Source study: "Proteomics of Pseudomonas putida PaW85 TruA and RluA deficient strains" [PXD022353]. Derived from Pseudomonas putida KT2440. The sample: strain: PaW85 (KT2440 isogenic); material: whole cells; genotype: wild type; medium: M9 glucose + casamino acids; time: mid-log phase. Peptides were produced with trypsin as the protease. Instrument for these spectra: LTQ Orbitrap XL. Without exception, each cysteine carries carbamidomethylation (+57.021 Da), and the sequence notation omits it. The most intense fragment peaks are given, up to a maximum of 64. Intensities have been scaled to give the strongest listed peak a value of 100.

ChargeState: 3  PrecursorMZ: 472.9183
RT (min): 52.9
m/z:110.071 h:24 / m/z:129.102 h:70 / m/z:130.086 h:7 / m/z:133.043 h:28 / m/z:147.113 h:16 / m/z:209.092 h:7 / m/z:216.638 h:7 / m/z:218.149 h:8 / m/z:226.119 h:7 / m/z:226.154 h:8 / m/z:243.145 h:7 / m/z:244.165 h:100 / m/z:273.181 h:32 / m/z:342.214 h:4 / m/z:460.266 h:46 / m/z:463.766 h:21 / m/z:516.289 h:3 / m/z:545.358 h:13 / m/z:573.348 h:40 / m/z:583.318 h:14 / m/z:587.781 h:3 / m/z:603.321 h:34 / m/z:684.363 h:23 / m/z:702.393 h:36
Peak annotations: 147.113 = y(1), 244.165 = y(2), 583.318 = y(5), 684.363 = y(6), 460.266 = b(4), 573.348 = b(5), 129.102 = y(1)-18, 130.086 = y(1)-17, 226.154 = y(2)-18, 545.358 = a(5), 110.071 = imm. H, 133.043 = imm. C(cam)
Best candidate: VRGFICTTTHPK, probability 0.99
Molecular formula: C62H101N19O17S | Calculated mass: 1415.7344 Da | Mass error: -0.9 ppm | Matched intensity: 70% | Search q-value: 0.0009 | Protein: Enoyl-[acyl-carrier-protein] reductase [NADH] (fabV, Q88E33) | Protein's organism: Pseudomonas putida | Residues whose order the peaks leave open: V1-F4, T8-H10